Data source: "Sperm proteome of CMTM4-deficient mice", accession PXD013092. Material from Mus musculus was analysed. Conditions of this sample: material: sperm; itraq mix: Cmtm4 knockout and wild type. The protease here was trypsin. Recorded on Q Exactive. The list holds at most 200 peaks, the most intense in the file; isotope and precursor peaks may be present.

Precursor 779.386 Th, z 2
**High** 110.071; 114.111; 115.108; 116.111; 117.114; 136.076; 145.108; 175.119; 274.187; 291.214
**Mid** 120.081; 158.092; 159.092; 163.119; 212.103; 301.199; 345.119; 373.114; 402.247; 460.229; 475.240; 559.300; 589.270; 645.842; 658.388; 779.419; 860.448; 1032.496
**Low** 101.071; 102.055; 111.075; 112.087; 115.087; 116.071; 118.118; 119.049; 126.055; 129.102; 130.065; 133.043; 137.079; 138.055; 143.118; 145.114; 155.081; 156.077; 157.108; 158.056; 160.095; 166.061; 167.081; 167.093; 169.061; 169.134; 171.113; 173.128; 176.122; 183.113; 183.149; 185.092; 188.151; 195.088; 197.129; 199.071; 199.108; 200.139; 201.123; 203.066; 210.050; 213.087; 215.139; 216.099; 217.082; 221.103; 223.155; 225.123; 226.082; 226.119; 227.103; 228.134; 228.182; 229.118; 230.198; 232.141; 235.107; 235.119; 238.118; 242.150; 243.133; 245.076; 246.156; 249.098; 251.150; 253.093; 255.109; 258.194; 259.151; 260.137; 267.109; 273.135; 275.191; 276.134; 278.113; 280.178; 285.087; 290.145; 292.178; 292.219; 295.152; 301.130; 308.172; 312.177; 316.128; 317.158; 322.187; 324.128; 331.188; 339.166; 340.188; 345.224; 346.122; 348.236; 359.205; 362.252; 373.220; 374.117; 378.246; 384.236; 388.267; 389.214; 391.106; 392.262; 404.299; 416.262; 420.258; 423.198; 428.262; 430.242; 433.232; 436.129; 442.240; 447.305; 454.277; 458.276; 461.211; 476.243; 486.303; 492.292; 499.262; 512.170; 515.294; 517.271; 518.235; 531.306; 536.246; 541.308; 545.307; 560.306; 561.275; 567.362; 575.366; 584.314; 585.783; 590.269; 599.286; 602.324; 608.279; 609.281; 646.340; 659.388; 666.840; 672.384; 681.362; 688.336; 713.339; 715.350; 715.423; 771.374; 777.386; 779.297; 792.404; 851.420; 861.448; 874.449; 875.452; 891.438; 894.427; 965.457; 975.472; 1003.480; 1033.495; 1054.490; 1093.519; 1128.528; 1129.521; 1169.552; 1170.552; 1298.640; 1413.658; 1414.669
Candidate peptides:
#1 [+144.1021]-N[+0.9840]GISFQVYDDVR: secure, 99%
Modifications: an iTRAQ 4-plex tag on the N-terminus and deamidation on N1 | Calculated mass: 1556.7593 Da | Matched intensity: 42% | Backbone bonds with an ion: 9 of 11 | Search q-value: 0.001 | Organism: Mus musculus | Observed mass: 1556.757 Da | Stretches of unproven order: V7-D9
Annotation: reporter at 117.11; reporter at 115.11; reporter at 116.11; reporter at 114.11; y1 at 175.12; Y immonium at 136.08; y2 at 274.19; intact tag at 145.11; F immonium at 120.08; a3 at 402.25; y1-NH3 at 158.09; b6 at 792.40; b2 at 317.16; b1 at 260.14; b7-NH3 at 874.45; Q immonium at 101.07; b9 at 1169.55; y3 at 389.21; b4 at 517.27; y11 at 1298.64; b4-H2O at 499.26; b3 at 430.24; y9 at 1128.53; a1 at 232.14; b9 isotope at 1170.55; Y immonium isotope at 137.08; y2 isotope at 275.19; R-NH3 immonium at 112.09; reporter isotope at 118.12; y1-H2O at 157.11; y1 isotope at 176.12; y7 at 894.43; b7-NH3 isotope at 875.45